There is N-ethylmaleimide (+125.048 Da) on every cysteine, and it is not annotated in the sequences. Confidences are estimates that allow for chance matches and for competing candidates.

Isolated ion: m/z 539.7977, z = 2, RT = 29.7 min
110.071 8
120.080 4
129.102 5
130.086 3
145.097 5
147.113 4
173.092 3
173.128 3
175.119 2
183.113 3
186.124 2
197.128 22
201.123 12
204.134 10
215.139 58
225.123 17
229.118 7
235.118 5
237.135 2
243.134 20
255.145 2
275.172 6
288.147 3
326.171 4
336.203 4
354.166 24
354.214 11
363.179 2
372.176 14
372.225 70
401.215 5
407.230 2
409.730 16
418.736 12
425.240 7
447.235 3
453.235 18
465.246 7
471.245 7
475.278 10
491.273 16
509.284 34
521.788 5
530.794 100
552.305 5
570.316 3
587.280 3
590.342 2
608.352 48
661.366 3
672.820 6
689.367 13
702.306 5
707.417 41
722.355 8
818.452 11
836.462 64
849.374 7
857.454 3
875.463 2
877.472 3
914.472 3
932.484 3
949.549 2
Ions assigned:
| m/z | ion |
|---|---|
| 110.071 | immonium H |
| 129.102 | y1-H2O |
| 130.086 | y1-NH3 |
| 147.113 | y1 |
| 186.124 | y2-H2O |
| 201.123 | int. EV-CO |
| 204.134 | y2 |
| 215.139 | a2 |
| 225.123 | b2-H2O |
| 229.118 | int. EV |
| 235.118 | int. HP |
| 237.135 | int. VH |
| 243.134 | b2 |
| 255.145 | y5^2+ |
| 275.172 | y3 |
| 336.203 | int. VVH |
| 354.166 | b3-H2O |
| 354.214 | y7^2+ |
| 363.179 | int. HPAG |
| 372.176 | b3 |
| 372.225 | y4 |
| 409.730 | y8-H2O^2+ |
| 418.736 | y8^2+ |
| 453.235 | b4-H2O |
| 465.246 | int. EVVH |
| 471.245 | b4 |
| 475.278 | y9^2+ |
| 509.284 | y5 |
| 530.794 | p-H2O^2+ |
| 552.305 | b5-H2O |
| 570.316 | b5 |
| 608.352 | y6 |
| 689.367 | b6-H2O |
| 707.417 | y7 |
| 818.452 | y8-H2O |
| 836.462 | y8 |
| 857.454 | b8-H2O |
| 875.463 | b8 |
| 914.472 | b9-H2O |
| 932.484 | b9 |
| 949.549 | y9 |
Sequence: ELEVVHPAGK - 99%
Modifications: none; Explained intensity: 85%; Cleavages seen: 9 of 9; Neutral mass: 1077.581 Da

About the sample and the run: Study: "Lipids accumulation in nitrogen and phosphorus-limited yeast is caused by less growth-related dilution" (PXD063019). Species in the dataset: Yarrowia lipolytica and Rhodotorula toruloides. Conditions of this sample: strain: IFO0880; material: cells; method: label-free data-dependent acquisition, Orbitrap Fusion Lumos. Protease used: trypsin. Note that fragmentation was by HCD.